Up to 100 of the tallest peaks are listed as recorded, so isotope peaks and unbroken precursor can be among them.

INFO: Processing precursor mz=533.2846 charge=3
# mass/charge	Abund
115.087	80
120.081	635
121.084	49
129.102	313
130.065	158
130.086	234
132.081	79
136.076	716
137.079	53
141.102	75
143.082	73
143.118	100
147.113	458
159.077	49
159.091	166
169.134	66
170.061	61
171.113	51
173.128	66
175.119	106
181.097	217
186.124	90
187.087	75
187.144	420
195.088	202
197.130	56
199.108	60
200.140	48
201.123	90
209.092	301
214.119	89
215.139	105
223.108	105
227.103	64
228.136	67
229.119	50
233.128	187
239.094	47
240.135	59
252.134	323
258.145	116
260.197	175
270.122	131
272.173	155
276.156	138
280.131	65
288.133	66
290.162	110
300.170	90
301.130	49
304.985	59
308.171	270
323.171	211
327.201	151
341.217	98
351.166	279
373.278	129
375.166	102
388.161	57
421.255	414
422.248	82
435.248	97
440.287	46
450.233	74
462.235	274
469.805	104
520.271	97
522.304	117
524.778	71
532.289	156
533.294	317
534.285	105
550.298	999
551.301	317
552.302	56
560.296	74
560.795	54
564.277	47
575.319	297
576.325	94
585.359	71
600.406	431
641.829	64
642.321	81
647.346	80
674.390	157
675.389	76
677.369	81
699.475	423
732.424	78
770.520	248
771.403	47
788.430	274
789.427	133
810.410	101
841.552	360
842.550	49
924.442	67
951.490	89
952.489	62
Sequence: HGLLEPYNVLWEK (very strong, 99%)
Modified residues: none | Calculated mass: 1596.8300 Da | Precursor mass error: +1.2 ppm | Bonds covered: 11 of 12 | Neutral mass: 1596.832 Da
Ion assignments: b5+ 550.298 | Imm-Y 136.076 | y1+ 147.113 | b4+ 421.255 | b5+ isotope 551.301 | y1-H2O+ 129.102 | y4+ 575.319 | y3+ 462.235 | y6+ 788.430 | b3+ 308.171 | y1-NH3+ 130.086 | b2+ 195.088 | Imm-W 159.091 | y5+ 674.390 | int. NVL 327.201 | y2+ 276.156 | y6+ isotope 789.427 | a5+ 522.304 | y2-H2O+ 258.145 | b3-H2O+ 290.162 | y3-NH3++ 223.108 | int. PYN 375.166 | b7+ 810.410 | y4+ isotope 576.325 | y7+ 951.490 | b6+ 647.346 | y5+ isotope 675.389 | b10-NH3++ 560.296 | y8++ 524.778 | y7+ isotope 952.489 | b5+ 2nd isotope 552.302 | b10-NH3++ isotope 560.795 | Imm-Y isotope 137.079 | y6-NH3+ 771.403

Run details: Enzyme: trypsin. Fragment spectra were generated by HCD and measured on Q Exactive HF-X.